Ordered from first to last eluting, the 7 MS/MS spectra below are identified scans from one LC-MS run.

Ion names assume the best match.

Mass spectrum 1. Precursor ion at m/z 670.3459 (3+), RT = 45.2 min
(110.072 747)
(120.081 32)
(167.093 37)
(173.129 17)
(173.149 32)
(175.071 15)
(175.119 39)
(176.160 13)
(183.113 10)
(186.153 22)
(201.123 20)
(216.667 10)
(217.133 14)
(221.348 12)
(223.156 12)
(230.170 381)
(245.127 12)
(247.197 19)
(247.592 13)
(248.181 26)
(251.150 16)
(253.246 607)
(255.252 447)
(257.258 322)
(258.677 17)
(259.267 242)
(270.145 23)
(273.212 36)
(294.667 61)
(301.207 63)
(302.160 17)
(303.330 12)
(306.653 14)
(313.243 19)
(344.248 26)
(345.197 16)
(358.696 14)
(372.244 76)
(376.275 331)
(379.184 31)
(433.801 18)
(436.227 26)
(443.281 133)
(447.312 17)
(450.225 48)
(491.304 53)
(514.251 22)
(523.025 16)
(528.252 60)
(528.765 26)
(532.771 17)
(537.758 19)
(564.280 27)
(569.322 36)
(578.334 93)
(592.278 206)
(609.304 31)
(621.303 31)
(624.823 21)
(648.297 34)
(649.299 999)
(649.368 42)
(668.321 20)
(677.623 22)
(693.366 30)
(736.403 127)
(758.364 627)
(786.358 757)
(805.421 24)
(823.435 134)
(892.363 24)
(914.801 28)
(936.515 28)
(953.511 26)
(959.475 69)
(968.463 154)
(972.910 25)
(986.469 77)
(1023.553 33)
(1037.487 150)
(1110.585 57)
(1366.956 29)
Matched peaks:
y(1) +K[+229.1629] 376.275
y(2) +D 491.304
y(3) +S 578.334
y(4) +A 649.368
y(5) +S 736.403
y(6) +S 823.435
y(7) +L 936.515
y(8) +S 1023.553
y(9) +S 1110.585
b(1) +[+229.1629]-A 301.207
b(2) +A 372.244
b(3) +A 443.281
b(4) +C[+45.9877] 592.278
b(5) +G 649.299
b(6) +H 786.358
b(7)++ +L 450.225
b(8) +S 986.469
y(6)-H2O 805.421
b(8)-H2O 968.463
b(9)-H2O++ 528.252
a(1) 273.212
a(2) 344.248
a(4) 564.280
a(5) 621.303
a(6) 758.364
internal-LS-CO 173.129
internal-SS 175.071
internal-LS-H2O 183.113
internal-LS 201.123
internal-HL-CO 223.156
internal-HL 251.150
imm. H 110.072
tag ion 230.170
Shortlist:
  [+229.1629]-AAAC[+45.9877]GHLSSLSSASDK[+229.1629] [fairly high, 90%]

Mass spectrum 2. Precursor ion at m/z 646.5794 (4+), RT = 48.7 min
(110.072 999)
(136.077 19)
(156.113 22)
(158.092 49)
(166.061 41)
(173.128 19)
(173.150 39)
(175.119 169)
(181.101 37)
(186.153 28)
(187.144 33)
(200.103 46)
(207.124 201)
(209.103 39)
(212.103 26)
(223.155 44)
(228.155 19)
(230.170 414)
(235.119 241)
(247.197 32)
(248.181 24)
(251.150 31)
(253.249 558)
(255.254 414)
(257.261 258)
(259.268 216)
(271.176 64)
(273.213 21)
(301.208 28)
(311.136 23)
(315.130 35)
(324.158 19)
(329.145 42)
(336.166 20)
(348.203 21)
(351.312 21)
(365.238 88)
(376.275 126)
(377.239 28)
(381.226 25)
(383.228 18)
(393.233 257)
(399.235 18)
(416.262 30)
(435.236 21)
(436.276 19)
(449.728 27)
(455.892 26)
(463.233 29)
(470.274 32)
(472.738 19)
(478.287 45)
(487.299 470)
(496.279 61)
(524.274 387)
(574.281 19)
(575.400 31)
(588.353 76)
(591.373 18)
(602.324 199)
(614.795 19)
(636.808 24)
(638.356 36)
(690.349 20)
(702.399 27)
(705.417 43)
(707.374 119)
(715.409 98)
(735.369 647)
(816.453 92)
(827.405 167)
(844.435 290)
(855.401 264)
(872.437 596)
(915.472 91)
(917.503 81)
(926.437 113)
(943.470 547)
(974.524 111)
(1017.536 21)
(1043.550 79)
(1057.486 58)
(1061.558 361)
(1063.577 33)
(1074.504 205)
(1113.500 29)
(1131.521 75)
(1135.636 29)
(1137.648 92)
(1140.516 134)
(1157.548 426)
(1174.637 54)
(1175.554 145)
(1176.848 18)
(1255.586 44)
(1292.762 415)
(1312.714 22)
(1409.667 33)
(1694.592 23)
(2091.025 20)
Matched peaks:
y(1) +R 175.119
y(3) +QL 416.262
y(4) +A 487.299
y(5) +D 602.324
y(6) +I 715.409
y(7) +T 816.453
y(8) +T 917.503
y(9) +G 974.524
y(10) +S 1061.558
y(11) +I 1174.637
b(1) +(tmt)-Y 393.233
b(2) +M 524.274
b(4) +PN 735.369
b(6) +HA 943.470
b(7) +M 1074.504
b(8) +T 1175.554
b(9)++ +P 636.808
b(10) +H 1409.667
y(1)-NH3 158.092
y(2)-NH3 271.176
y(3)-NH3 399.235
y(4)-NH3 470.274
y(10)-H2O 1043.550
b(5)-NH3 855.401
b(6)-NH3 926.437
b(6)-H2O++ 463.233
b(7)-NH3 1057.486
b(8)-H2O 1157.548
b(9)-NH3 1255.586
a(1) 365.238
a(2) 496.279
a(4) 707.374
a(6) 915.472
internal-AQ 200.103
internal-PH-CO 207.124
internal-HA 209.103
internal-PN 212.103
internal-HI-CO 223.155
internal-PH 235.119
internal-HI 251.150
internal-DAQ 315.130
internal-TPH 336.166
internal-PHI 348.203
internal-PHIS 435.236
imm. H 110.072
imm. Y 136.077
tag ion 230.170
Shortlist:
  (tmt)-YMPNHAMTPHISGTTIDAQLR [high, 99%]

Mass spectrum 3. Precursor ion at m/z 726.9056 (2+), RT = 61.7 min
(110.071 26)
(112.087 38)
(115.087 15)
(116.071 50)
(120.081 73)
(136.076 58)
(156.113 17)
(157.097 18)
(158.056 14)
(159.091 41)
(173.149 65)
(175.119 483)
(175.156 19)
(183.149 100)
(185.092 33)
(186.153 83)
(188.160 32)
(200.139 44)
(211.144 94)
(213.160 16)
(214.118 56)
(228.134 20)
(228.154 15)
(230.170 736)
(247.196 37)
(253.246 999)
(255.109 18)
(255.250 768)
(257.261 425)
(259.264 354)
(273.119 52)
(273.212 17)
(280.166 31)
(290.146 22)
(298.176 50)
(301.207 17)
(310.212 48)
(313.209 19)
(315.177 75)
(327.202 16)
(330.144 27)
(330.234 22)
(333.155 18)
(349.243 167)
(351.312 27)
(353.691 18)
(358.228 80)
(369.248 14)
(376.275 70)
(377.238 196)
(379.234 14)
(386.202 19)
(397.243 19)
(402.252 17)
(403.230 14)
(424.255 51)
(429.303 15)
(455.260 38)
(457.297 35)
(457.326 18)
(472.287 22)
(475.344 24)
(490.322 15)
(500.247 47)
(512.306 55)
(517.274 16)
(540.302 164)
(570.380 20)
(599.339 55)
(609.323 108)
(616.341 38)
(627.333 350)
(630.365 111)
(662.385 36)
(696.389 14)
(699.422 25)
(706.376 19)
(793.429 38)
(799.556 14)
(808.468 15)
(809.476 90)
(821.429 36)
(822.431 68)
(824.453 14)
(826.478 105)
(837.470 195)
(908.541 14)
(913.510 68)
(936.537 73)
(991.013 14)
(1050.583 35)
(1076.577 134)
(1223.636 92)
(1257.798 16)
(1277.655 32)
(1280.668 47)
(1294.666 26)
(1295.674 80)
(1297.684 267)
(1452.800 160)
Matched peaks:
y(1) +R 175.119
y(2) +D 290.146
y(3) +I 403.230
y(4) +N 517.274
y(5) +V 616.341
y(7) +PI 826.478
y(8) +S 913.510
y(9) +Y 1076.577
b(1) +(tmt)-F 377.238
b(2) +Y 540.302
b(3) +S 627.333
b(5) +PI 837.470
b(6) +V 936.537
b(7) +N 1050.583
y(2)-NH3 273.119
y(3)-NH3 386.202
y(4)-NH3 500.247
y(7)-H2O 808.468
b(3)-H2O 609.323
b(4)-H2O 706.376
a(1) 349.243
a(2) 512.306
a(3) 599.339
a(5) 809.476
a(6) 908.541
precursor 1452.800
internal-SPI-H2O 280.166
internal-SPI 298.176
internal-PIV 310.212
internal-IVN 327.202
internal-SPIV 397.243
internal-PIVN 424.255
imm. R-NH3 112.087
imm. F 120.081
imm. Y 136.076
tag ion 230.170
Shortlist:
  (tmt)-FYSPIVNIDR [high, 99%]

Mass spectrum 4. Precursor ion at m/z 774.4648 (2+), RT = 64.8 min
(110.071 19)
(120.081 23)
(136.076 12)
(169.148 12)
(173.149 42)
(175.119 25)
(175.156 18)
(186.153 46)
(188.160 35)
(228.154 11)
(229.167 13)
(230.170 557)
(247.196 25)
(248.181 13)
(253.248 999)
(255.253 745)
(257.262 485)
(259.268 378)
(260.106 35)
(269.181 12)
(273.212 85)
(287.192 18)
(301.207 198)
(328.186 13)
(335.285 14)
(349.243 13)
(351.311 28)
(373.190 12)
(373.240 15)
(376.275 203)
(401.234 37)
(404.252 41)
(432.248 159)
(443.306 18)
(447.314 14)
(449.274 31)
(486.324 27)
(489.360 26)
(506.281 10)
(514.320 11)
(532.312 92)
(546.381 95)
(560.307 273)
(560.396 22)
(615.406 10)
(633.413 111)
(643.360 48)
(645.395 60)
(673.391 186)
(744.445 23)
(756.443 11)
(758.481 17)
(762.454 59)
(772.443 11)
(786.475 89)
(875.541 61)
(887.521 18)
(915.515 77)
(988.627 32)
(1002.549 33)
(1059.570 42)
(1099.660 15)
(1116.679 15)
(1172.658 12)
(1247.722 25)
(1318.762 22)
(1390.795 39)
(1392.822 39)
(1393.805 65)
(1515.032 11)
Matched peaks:
y(1) +K(tmt) 376.275
y(2) +L 489.360
y(3) +G 546.381
y(4) +S 633.413
y(5) +E 762.454
y(6) +L 875.541
y(7) +L 988.627
y(8) +Q 1116.679
y(9) +M 1247.722
b(1) +(tmt)-A 301.207
b(2) +M 432.248
b(3) +Q 560.307
b(4) +L 673.391
b(5) +L 786.475
b(6) +E 915.515
b(7) +S 1002.549
b(8) +G 1059.570
b(9) +L 1172.658
y(4)-H2O 615.406
y(5)-H2O 744.445
y(8)-NH3 1099.660
a(1) 273.212
a(2) 404.252
a(3) 532.312
a(4) 645.395
a(5) 758.481
a(6) 887.521
internal-MQL 373.190
tag ion 230.170
Shortlist:
  (tmt)-AMQLLESGLK(tmt) [high, 99%]

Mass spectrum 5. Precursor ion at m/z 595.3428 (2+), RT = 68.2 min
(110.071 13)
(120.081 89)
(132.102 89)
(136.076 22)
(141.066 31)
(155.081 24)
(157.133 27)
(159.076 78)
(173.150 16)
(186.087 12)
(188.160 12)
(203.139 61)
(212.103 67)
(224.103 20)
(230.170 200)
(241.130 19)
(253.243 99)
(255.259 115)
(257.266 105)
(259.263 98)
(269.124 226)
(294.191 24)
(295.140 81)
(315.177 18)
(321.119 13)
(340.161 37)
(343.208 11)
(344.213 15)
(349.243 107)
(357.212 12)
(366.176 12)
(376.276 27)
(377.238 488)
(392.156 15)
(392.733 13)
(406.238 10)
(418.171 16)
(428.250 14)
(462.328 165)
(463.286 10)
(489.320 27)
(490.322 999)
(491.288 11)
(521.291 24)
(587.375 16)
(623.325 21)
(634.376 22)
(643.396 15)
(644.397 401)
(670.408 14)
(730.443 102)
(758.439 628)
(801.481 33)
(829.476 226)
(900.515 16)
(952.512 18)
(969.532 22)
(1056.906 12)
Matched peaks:
y(1) +I 132.102
y(2) +A 203.139
b(1) +(tmt)-F 377.238
b(2) +I 490.322
b(3) +P 587.375
b(4) +G 644.397
b(5) +N 758.439
b(6) +A 829.476
b(7) +A 900.515
b(8)-H2O 969.532
a(1) 349.243
a(2) 462.328
a(5) 730.443
a(6) 801.481
internal-AS-H2O 141.066
internal-PG 155.081
internal-AS 159.076
internal-NA 186.087
internal-PGN 269.124
internal-PGNA 340.161
imm. F 120.081
tag ion 230.170
Shortlist:
  (tmt)-FIPGNAASAI [high, 99%]

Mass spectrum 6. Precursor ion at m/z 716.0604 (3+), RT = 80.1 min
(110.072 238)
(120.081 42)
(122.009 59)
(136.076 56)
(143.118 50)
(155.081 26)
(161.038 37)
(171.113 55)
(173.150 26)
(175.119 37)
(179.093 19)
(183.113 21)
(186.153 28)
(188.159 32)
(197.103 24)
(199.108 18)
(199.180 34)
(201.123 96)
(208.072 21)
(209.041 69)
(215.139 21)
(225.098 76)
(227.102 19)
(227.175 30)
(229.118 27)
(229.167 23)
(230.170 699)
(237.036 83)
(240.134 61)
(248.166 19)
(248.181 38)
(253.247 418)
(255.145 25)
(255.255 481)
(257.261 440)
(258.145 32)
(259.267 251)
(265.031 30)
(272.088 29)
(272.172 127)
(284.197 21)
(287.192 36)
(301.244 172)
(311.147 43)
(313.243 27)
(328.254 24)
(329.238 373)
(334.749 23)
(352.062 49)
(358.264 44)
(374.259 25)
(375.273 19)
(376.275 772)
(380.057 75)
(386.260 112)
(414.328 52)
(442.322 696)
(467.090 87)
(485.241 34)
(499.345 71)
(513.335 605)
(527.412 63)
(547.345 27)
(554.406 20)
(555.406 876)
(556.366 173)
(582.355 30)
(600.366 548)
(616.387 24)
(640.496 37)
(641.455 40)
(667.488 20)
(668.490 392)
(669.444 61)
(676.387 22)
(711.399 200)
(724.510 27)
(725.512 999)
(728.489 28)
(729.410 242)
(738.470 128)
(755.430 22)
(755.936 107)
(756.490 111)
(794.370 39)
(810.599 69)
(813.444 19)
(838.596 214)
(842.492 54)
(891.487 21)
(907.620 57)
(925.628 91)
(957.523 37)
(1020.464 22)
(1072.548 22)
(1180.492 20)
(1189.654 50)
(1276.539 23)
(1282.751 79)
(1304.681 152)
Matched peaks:
y(1) +K[+229.1629] 376.275
y(2) +H 513.335
y(3) +S 600.366
y(4) +E 729.410
y(5) +L 842.492
y(6) +D 957.523
y(7) +D 1072.548
b(1) +[+229.1629]-V 329.238
b(2) +L 442.322
b(3) +L 555.406
b(4) +L 668.490
b(5) +G 725.512
b(6) +L 838.596
b(7) +S 925.628
b(9) +C[+45.9877]D 1189.654
b(10) +D 1304.681
y(1)-H2O 358.264
y(3)-H2O 582.355
y(4)-H2O 711.399
b(7)-H2O 907.620
a(1) 301.244
a(2) 414.328
a(3) 527.412
a(4) 640.496
a(6) 810.599
internal-LG-CO 143.118
internal-LG 171.113
internal-LS-H2O 183.113
internal-SH-CO 197.103
internal-LL-CO 199.180
internal-LS 201.123
internal-SC[+45.9877]-CO 209.041
internal-SH 225.098
internal-LL 227.175
internal-DL 229.118
internal-SC[+45.9877] 237.036
internal-GLS-H2O 240.134
internal-GLS 258.145
internal-C[+45.9877]D 265.031
internal-LLG 284.197
internal-SC[+45.9877]D 352.062
internal-C[+45.9877]DD 380.057
internal-SC[+45.9877]DD 467.090
imm. H 110.072
tag ion 230.170
Shortlist:
  [+229.1629]-VLLLGLSC[+45.9877]DDLESHK[+229.1629] [fairly high, 90%]

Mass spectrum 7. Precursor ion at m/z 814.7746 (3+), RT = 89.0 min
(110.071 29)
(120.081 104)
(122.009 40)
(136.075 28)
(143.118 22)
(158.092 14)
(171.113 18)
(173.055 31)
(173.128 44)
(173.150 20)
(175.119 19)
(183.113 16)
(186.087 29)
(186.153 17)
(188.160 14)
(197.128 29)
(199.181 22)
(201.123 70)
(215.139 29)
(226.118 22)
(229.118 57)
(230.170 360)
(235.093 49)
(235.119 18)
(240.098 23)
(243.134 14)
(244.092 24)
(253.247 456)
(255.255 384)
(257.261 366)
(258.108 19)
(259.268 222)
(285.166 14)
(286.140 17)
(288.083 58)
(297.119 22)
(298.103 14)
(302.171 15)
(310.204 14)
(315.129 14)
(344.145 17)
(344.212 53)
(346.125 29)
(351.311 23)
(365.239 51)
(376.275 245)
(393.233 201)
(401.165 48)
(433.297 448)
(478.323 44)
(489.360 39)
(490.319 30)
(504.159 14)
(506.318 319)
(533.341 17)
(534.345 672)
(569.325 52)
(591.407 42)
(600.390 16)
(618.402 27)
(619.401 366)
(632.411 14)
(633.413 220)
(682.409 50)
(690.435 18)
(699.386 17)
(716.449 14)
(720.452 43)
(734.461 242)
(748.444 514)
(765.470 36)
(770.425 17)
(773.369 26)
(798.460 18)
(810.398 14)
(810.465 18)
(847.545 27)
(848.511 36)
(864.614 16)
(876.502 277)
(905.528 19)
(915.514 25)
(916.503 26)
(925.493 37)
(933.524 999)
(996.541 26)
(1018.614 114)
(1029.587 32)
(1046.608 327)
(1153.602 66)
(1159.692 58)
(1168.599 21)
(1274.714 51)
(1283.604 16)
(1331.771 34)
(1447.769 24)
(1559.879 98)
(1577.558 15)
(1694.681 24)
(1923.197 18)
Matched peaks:
y(1) +K[+229.1629] 376.275
y(2) +G 433.297
y(3) +T 534.345
y(4) +V 633.413
y(5) +T 734.461
y(6) +L 847.545
y(7) +C[+45.9877] 996.541
y(9) +GD 1168.599
b(1) +[+229.1629]-Y 393.233
b(2) +L 506.318
b(3) +L 619.401
b(4) +E 748.444
b(5) +Q 876.502
b(6) +G 933.524
b(7) +L 1046.608
b(8) +L 1159.692
b(9) +D 1274.714
y(5)-H2O 716.449
b(6)-H2O 915.514
b(6)-NH3 916.503
b(7)-NH3 1029.587
a(1) 365.239
a(2) 478.323
a(3) 591.407
a(4) 720.452
a(5) 848.511
a(6) 905.528
a(7) 1018.614
internal-GL-CO 143.118
internal-QG-CO 158.092
internal-GL 171.113
internal-DG 173.055
internal-TV-CO 173.128
internal-TV-H2O 183.113
internal-QG 186.087
internal-LT-H2O 197.128
internal-TV 201.123
internal-LT 215.139
internal-LD 229.118
internal-EQ-H2O 240.098
internal-LE 243.134
internal-EQ 258.108
internal-LDG 286.140
internal-DGD 288.083
internal-EQG-H2O 297.119
internal-TVT 302.171
internal-EQG 315.129
internal-LDGD 401.165
imm. Y 136.075
tag ion 230.170
Shortlist:
  [+229.1629]-YLLEQGLLDGDC[+45.9877]LTVTGK[+229.1629] [fairly high, 90%]

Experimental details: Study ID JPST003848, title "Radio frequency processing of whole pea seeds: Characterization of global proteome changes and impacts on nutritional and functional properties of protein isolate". The sample was taken from Lathyrus oleraceus subsp. oleraceus. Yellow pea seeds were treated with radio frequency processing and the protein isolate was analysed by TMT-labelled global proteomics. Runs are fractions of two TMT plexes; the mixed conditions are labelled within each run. Sample conditions: material: seed protein isolate. Digest: trypsin. Spectra from Q Exactive.